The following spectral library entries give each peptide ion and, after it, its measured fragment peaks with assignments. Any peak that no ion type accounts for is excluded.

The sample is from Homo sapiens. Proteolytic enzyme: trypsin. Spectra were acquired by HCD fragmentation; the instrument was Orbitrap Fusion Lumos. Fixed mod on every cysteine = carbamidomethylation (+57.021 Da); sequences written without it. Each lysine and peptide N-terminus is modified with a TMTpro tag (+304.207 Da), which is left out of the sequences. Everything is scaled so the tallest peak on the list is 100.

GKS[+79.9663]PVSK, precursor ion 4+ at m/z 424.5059
538.352 = 100 y2
305.214 = 83 tag ion
362.236 = 67 b1
451.320 = 54 y1
432.283 = 51 b3-H3PO4^2
397.772 = 16 b2^2
334.241 = 8 a1
480.810 = 4 b4-H3PO4^2
637.418 = 3 y3
Assignment confidence: 99%